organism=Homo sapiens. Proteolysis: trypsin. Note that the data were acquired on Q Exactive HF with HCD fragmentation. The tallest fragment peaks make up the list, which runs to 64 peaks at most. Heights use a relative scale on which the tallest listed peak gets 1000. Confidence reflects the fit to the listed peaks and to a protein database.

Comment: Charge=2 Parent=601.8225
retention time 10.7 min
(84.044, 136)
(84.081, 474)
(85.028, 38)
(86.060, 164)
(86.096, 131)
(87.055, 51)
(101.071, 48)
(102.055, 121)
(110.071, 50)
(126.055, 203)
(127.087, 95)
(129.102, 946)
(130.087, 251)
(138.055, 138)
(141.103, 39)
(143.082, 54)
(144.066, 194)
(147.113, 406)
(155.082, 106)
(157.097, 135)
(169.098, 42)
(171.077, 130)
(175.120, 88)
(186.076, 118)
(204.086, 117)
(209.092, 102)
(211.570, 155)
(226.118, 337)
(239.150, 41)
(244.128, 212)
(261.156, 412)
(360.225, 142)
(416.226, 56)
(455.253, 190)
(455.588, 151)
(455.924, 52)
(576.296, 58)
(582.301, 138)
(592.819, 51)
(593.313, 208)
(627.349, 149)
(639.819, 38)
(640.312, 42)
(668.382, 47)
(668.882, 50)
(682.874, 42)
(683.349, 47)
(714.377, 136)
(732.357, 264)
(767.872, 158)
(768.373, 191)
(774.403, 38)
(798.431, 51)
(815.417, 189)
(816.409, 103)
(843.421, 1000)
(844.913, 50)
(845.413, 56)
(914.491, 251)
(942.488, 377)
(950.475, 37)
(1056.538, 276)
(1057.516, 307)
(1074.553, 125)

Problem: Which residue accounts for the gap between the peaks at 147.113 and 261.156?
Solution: The match is asparagine (N): gap 114.043, residue mass 114.043.

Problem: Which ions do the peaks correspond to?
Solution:
147.113,y1
261.156,y2
360.225,y3
576.296,y5
627.349,b5
714.377,b6
843.421,b7
942.488,b8
1056.538,b9
129.102,y1-H2O
130.087,y1-NH3
244.128,y2-NH3
239.150,b2-NH3
914.491,a8
592.819,prec-H2O++
593.313,prec-NH3++
84.044,imm. E-H2O
84.081,imm. K-NH3
86.096,imm. L/I
87.055,imm. N
102.055,imm. E

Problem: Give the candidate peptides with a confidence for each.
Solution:
#1 VRELESEVNK (very strong)